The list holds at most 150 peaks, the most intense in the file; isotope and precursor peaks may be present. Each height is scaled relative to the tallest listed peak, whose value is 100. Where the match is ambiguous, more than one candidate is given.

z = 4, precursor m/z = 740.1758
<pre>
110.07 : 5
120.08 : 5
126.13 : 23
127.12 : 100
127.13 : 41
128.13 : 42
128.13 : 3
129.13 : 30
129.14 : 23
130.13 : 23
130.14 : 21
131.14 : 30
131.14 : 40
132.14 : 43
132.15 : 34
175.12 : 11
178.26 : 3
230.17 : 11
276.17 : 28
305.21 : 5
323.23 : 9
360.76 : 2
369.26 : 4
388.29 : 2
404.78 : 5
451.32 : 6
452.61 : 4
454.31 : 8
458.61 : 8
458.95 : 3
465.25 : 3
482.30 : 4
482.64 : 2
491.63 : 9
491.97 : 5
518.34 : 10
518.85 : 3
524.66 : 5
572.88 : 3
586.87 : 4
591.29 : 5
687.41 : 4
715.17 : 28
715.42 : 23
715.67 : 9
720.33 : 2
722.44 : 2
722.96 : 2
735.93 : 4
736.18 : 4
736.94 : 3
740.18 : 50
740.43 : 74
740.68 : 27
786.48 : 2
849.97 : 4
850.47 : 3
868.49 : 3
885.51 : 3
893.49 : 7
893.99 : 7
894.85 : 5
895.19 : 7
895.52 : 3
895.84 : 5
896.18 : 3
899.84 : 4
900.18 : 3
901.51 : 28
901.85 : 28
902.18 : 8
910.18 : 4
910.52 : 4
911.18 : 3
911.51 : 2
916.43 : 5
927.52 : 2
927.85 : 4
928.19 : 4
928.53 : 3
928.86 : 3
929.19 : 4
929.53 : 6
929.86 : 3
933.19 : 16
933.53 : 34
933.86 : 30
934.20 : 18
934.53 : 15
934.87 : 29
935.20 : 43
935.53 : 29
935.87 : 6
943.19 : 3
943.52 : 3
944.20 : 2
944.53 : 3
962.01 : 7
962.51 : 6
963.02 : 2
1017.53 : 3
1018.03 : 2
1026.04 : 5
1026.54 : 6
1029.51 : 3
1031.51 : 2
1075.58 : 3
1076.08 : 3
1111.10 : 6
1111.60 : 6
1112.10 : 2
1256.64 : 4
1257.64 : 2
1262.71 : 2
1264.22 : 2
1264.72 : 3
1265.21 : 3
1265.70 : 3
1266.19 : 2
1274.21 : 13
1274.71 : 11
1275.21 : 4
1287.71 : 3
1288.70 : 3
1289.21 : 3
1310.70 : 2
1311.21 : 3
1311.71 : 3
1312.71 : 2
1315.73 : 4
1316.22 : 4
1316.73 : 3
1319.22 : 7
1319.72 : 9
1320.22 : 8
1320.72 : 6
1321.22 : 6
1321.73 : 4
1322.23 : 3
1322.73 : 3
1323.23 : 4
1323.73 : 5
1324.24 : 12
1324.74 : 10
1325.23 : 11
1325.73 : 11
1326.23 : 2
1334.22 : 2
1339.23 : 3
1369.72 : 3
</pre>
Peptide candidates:
1. (tmtpro)-K(tmtpro)AVQHSNVVINLIGREWETR | probable
Calculated monoisotopic mass: 2956.6856 Da
Matched intensity: 56%
Cleavages seen: 13 of 19
From protein: NADH dehydrogenase [ubiquinone] 1 alpha subcomplex subunit 9, mitochondrial (Ndufa9, Q9DC69)
Residues: 118-137
Order not fixed by the main ion series: I10-R15, W17-E18
Peak identities: immonium H 110.07; reporter ion 126.13; reporter ion 127.12; reporter ion 127.13; reporter ion 128.13; reporter ion 128.13; reporter ion 129.13; reporter ion 129.14; reporter ion 130.13; reporter ion 130.14; reporter ion 131.14; reporter ion 131.14; reporter ion 132.14; reporter ion 132.15; y1 175.12; y2 276.17; intact tag 305.21; b1^2 369.26; b2^2 404.78; b3^2 454.31; b7^3 458.61; b7^3 iso1 458.95; b8^3 491.63; b8^3 iso1 491.97; b4^2 518.34; b4^2 iso1 518.85; b9^3 524.66; b5^2 586.87; y4 591.29; b7^2 687.41; y5 720.33; prec-NH3^4 735.93; prec-NH3^4 iso1 736.18; b8^2 736.94; prec^4 740.18; prec^4 iso1 740.43; prec^4 iso2 740.68; b9^2 786.48; y14^2 849.97; y14^2 iso1 850.47; y15^2 893.49; y15^2 iso1 893.99; b18^3 894.85; b18^3 iso1 895.19; b18^3 iso2 895.52; y7-NH3 916.43; y16^2 962.01; y16^2 iso1 962.51; y16^2 iso2 963.02; y17-NH3^2 1017.53; y17-NH3^2 iso1 1018.03; y17^2 1026.04; y17^2 iso1 1026.54; y8-NH3 1029.51; y18^2 1075.58; y18^2 iso1 1076.08; y19^2 1111.10; y19^2 iso1 1111.60; y19^2 iso2 1112.10; y10-NH3 1256.64; y10-NH3 iso1 1257.64; y11-NH3 1369.72

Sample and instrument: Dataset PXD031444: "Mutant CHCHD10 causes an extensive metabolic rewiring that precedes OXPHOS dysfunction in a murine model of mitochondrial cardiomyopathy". The sample analysed here came from Mus musculus. Sample conditions: material: heart. Protein digestion was performed with trypsin. For these measurements the instrument was Orbitrap Fusion Lumos and fragmentation was done by HCD.